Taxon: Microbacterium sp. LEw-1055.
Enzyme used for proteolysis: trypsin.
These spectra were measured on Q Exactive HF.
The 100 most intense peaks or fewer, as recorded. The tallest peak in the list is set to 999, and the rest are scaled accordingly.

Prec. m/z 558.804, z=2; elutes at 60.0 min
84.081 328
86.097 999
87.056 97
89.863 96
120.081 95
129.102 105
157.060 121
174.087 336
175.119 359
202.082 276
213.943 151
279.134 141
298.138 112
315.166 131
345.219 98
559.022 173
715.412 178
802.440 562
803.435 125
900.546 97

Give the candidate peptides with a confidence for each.
NSLSGAIEAVR
ID confidence: 0.99
Runners-up: -

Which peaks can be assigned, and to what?
| m/z | ion |
|---|---|
| 86.097 | Imm-L/I |
| 87.056 | a1 |
| 174.087 | a2 |
| 175.119 | y1 |
| 202.082 | b2 |
| 298.138 | b3-NH3 |
| 315.166 | b3 |
| 715.412 | y7 |
| 802.440 | y8 |

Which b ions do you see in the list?
b2 and b3.

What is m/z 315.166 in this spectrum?
That's b3 at m/z 315.166, in other words the first 3 residues (NSL), charge 1+.

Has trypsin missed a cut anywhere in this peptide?
No, none.

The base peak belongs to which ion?
m/z 86.097: Imm-L/I, the immonium ion of leucine or isoleucine.